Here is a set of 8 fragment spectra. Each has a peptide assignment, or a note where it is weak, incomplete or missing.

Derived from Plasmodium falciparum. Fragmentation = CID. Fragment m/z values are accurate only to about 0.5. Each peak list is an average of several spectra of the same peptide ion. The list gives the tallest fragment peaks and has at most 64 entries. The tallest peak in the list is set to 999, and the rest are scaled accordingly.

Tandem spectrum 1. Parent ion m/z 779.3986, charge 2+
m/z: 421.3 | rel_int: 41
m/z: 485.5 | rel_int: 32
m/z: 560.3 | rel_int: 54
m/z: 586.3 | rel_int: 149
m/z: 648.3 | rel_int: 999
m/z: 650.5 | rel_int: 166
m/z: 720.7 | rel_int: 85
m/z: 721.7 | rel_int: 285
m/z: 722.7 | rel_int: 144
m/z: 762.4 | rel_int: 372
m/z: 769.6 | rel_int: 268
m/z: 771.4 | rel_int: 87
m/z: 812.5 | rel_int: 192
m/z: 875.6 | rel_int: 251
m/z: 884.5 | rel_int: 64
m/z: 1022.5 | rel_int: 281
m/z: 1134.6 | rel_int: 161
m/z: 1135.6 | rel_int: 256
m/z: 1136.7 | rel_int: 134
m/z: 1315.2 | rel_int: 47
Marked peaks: y5 648.3, y9 1134.6, b5-H3PO4 586.3, b7-H3PO4 812.5
First choice: KNT[Phospho]LFLLPFC[Carbamidomethyl]PK
Probability: 0.90
Calculated monoisotopic mass: 1556.7826 Da

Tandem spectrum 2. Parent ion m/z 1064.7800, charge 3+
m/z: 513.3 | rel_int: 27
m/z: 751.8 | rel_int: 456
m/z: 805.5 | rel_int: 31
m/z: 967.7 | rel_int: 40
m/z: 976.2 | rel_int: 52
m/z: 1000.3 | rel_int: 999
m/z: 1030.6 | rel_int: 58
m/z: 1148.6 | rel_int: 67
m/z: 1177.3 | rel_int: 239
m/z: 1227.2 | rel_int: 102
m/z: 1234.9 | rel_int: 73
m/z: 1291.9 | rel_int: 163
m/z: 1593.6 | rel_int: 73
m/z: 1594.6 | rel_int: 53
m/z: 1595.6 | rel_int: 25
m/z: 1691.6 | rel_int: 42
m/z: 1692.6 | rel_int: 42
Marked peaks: y7 805.5, y13^2+ 751.8, b5 513.3, b15 1691.6, y21-H3PO4^2+ 1177.3, y22-H3PO4^2+ 1234.9, y23-H3PO4^2+ 1291.9, b15-H3PO4 1593.6, b19-H3PO4^2+ 1030.6, b15-H3PO4 13C 1594.6, b15 13C 1692.6
First choice: LGENVNDGAS[Phospho]ENS[Phospho]EDPKKLTEQEENGTK
Probability: 0.80
Also possible: none of these - 0.20

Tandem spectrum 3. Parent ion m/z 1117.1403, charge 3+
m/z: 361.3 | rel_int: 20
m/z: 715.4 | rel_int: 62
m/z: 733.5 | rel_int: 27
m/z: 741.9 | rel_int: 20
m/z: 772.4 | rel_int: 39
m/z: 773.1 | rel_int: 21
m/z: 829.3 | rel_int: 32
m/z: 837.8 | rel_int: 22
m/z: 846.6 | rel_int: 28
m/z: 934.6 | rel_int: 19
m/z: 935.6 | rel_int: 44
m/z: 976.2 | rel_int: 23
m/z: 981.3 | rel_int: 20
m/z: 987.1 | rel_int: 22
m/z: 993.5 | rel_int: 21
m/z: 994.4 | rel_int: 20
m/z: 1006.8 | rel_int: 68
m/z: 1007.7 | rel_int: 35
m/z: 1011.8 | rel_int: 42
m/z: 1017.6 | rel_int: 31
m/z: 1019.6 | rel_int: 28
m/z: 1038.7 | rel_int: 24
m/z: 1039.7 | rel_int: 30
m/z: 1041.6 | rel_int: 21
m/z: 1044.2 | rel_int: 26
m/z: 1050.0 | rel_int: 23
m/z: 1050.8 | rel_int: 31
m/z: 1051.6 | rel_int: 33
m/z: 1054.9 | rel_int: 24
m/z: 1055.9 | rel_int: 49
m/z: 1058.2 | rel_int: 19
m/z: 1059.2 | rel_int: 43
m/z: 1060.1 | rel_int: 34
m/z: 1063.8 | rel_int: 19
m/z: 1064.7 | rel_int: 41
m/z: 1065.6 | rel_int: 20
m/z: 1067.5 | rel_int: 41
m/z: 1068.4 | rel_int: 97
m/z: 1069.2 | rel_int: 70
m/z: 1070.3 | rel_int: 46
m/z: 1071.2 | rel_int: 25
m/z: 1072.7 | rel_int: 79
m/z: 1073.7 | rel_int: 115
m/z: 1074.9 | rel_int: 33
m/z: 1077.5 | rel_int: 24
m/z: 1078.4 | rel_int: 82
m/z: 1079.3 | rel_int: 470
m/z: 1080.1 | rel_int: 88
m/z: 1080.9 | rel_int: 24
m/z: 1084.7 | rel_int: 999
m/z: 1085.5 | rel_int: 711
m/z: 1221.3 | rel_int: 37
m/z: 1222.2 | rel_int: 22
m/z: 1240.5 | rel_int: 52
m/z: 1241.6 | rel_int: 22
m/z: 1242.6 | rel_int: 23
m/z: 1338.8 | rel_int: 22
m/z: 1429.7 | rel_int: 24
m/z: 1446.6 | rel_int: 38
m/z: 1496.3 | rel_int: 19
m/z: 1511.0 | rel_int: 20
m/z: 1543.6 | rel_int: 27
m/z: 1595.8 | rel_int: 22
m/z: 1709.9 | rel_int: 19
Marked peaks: y3 361.3, y6 733.5, y8 935.6, y22^2+ 1338.8, b11 1240.5, b14 1595.8, y12-H3PO4 1429.7, y13-H3PO4^2+ 772.4, y14-H3PO4^2+ 829.3, y21-H3PO4^2+ 1221.3, b25-H3PO4^2+ 1446.6, b18-H2O^2+ or b18-NH3^2+ 1068.4, precursor-H3PO4^3+ 1084.7, b11 13C 1241.6
First choice: TTENNNHSLNDNQLLNYS[Phospho]FDMAKEDEGR
Probability: 0.99
Calculated monoisotopic mass: 3348.3990 Da

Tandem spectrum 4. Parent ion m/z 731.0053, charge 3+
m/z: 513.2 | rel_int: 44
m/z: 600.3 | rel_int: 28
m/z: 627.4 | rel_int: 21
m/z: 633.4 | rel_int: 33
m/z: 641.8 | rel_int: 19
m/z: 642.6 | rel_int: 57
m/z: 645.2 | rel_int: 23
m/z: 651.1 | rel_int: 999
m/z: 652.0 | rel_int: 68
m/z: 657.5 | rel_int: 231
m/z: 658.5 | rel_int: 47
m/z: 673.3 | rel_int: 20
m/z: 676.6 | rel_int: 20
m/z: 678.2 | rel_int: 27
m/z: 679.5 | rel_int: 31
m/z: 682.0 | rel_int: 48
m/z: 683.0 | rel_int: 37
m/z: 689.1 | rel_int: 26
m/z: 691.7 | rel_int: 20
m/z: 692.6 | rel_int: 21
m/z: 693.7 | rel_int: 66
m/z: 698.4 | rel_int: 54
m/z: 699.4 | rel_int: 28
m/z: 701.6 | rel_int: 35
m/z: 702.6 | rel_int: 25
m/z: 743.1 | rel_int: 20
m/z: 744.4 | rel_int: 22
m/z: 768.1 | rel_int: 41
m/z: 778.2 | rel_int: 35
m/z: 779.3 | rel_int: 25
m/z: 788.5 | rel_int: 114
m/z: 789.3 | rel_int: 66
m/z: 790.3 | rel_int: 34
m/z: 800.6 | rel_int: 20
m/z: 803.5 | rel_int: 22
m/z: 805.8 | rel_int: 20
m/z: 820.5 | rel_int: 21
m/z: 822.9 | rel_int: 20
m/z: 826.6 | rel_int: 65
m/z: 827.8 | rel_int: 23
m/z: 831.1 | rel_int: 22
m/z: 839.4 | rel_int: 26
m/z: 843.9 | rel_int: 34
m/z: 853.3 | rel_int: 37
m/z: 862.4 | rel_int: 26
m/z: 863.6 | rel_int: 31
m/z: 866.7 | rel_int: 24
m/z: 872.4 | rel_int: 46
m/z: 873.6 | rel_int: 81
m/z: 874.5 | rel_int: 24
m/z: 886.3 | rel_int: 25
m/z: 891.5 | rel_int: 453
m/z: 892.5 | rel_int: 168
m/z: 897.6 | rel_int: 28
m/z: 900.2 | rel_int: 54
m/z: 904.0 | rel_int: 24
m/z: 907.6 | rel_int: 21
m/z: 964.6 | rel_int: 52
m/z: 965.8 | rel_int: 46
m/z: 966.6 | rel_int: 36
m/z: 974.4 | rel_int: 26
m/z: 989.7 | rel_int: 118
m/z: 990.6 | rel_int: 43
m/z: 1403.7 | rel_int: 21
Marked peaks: y7 657.5, y8 788.5, y12^2+ 651.1, b8 891.5, b12 1403.7, b8-H2O 873.6, y7 13C 658.5, y8 13C 789.3, b8-H2O 13C 874.5, b8 13C 892.5
First choice: FVTDEEGIPDNWMGLDAGPK
Probability: 0.90
Calculated monoisotopic mass: 2189.9939 Da

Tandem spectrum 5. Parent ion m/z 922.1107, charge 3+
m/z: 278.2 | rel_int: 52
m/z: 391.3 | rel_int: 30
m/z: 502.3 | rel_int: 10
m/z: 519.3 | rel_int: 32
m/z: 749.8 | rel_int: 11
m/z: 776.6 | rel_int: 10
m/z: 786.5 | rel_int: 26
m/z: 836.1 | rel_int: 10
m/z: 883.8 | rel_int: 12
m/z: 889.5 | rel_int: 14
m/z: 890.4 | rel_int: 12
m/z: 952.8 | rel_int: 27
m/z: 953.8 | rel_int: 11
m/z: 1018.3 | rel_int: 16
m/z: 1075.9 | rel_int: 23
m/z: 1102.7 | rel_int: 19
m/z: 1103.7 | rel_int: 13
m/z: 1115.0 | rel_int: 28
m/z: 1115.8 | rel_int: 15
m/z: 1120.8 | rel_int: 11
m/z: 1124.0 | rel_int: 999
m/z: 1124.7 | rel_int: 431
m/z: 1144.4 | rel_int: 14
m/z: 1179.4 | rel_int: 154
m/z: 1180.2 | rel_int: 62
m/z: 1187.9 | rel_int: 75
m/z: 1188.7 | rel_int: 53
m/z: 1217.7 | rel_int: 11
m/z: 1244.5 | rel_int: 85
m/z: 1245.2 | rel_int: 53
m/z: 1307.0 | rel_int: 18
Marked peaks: y16^2+ 952.8, y19^2+ 1124.0, y20^2+ 1187.9, y21^2+ 1244.5, b2 278.2, b3 391.3, b4 519.3, b18^2+ 1124.7
First choice: YNIQPNMSDEEIIDYYLFSKPGK
Probability: 0.90
Calculated monoisotopic mass: 2763.3102 Da

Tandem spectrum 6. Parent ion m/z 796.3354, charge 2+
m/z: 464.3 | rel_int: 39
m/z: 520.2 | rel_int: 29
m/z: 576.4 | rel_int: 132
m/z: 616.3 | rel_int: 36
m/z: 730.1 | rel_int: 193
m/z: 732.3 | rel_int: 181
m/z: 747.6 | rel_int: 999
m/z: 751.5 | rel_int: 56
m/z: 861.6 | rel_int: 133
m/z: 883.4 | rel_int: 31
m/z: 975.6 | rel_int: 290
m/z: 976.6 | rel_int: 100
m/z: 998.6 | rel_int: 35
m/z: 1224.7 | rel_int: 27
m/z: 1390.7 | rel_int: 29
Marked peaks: y5 576.4, y9 975.6, y12 1390.7, b6 732.3, b9-H2O 998.6, precursor-H3PO4^2+ 747.6, y9 13C 976.6
First choice: SNS[Phospho]TFDGLNIDNSK
Probability: 0.55
Also possible: SNST[Phospho]FDGLNIDNSK - 0.15; S[Phospho]NSTFDGLNIDNSK - 0.10; SNSTFDGLNIDNS[Phospho]K - 0.10
Same sequence; the site is what is uncertain.

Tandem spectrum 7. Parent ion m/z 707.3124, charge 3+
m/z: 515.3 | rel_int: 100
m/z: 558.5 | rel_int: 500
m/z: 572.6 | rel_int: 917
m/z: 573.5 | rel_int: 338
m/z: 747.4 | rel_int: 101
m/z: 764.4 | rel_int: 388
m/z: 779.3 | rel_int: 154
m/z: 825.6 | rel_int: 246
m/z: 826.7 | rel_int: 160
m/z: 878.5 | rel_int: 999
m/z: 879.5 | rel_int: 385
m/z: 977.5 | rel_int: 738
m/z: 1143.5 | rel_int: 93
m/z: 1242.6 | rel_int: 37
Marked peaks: y7 764.4, y8 878.5, y9 977.5, b9 1143.5, b9^2+ 572.6, b10 1242.6, b13^2+ 779.3, y7-NH3 747.4, y8 13C 879.5
First choice: KKS[Phospho]NNYDNVVNSNMGNNK
Probability: 0.45
Also possible: KKSNNY[Phospho]DNVVNSNMGNNK - 0.15; none of these - 0.40
Same sequence; the site is what is uncertain.

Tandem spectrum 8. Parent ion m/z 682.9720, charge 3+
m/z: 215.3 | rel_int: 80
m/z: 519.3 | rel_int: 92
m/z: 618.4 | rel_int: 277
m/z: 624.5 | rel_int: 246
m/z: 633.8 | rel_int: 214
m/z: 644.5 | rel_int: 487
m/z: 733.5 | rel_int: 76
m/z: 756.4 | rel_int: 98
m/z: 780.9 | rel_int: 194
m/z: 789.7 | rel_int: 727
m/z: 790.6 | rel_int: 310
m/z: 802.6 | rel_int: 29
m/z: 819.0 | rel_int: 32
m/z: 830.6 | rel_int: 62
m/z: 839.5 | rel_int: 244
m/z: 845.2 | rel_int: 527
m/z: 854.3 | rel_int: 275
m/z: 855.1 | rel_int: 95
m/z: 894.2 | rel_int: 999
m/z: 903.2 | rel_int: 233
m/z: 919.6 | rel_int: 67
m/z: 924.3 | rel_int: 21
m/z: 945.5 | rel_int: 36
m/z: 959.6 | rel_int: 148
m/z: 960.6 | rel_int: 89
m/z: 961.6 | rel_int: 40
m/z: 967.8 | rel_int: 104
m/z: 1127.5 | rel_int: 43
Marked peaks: y4 519.3, y5 618.4, y9 1127.5, y15^2+ 903.2, y16^2+ 967.8, y15-H3PO4^2+ 854.3, y15-H2O^2+ 894.2, a2 215.3, b14-H3PO4^2+ or y13-H2O^2+ 780.9, y13^2+ or y14-H3PO4^2+ 789.7
First choice: IEEPKEGHS[Phospho]NDIVENEK
Probability: 0.99
Calculated monoisotopic mass: 2045.8943 Da